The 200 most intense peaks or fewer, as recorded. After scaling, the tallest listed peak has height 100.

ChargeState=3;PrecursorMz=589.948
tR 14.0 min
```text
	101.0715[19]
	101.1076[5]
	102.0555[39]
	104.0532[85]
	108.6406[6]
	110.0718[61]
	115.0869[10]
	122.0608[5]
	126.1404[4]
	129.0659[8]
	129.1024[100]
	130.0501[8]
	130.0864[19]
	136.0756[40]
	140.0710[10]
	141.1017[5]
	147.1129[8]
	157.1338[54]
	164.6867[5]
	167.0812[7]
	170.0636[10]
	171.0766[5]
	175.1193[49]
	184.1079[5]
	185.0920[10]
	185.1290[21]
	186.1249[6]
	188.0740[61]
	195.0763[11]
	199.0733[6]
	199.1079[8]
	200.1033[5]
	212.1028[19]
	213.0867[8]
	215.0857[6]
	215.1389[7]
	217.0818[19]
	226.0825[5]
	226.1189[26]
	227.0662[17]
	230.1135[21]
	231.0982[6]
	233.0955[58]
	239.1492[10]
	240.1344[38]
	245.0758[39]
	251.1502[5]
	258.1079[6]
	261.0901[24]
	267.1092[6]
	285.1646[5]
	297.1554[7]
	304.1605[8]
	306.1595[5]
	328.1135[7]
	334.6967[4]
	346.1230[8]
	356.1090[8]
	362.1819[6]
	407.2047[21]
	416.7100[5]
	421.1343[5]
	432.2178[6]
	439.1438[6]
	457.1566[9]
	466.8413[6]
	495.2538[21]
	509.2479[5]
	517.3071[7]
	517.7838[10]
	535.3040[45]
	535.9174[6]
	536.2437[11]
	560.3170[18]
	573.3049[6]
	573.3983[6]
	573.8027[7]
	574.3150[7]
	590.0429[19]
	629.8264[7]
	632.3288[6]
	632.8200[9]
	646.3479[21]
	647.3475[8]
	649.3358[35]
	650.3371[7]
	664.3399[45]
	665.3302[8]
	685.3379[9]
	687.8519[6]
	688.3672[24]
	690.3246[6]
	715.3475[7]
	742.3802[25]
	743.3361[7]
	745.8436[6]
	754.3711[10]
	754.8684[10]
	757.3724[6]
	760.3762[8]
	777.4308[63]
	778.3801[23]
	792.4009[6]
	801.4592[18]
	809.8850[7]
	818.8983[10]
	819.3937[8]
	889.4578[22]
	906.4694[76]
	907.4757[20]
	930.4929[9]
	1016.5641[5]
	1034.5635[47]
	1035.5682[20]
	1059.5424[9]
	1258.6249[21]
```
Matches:
#1 MEDETQKELETMRK, probability 0.99
PTMs: none | Calculated monoisotopic mass: 1766.8179 Da | From protein: Phosphatidylinositol transfer protein beta isoform (PITPNB, P48739) | Protein positions: 246-259
Peaks accounted for: y1 +K at 147.1129, y4 +TMR at 535.3040, y5 +E at 664.3399, y6 +L at 777.4308, y7 +E at 906.4694, y8 +K at 1034.5635, y8++ at 517.7838, y10++ +TQ at 632.3288, y12++ +DE at 754.3711, y13++ +E at 818.8983, b2 +ME at 261.0901, y1-H2O at 129.1024, y1-NH3 at 130.0864, y7-NH3 at 889.4578, y8-H2O at 1016.5641, y9-NH3++ at 573.3049, y11-H2O++ at 687.8519, y13-H2O++ at 809.8850, a2 at 233.0955, int. DET-H2O at 328.1135, int. DET at 346.1230, Q immonium at 101.0715, K immonium at 101.1076, E immonium at 102.0555, M immonium at 104.0532, y9-NH3++ isotope at 573.8027, y12++ isotope at 754.8684, y13++ isotope at 819.3937, y7 isotope at 907.4757, y8 isotope at 1035.5682
Probable second peptide in the scan: AITPQAQEELQKQER (3+), giving y1 at 175.1193, b2 at 185.1290, y2 at 304.1605, y3 at 432.2178, y4 at 560.3170, y5 at 688.3672, y6 at 801.4592, y7 at 930.4929, y8 at 1059.5424

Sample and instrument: Taxonomy: Homo sapiens. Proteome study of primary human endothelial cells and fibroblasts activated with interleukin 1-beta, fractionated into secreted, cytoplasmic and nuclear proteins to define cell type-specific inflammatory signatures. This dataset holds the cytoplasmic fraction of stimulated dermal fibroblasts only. The sample: material: primary fibroblasts; treatment: interleukin 1-beta; extract: cytoplasmic fraction; method: Q Exactive, data-dependent, label-free. The proteins were cleaved with trypsin. MS/MS fragmentation: HCD.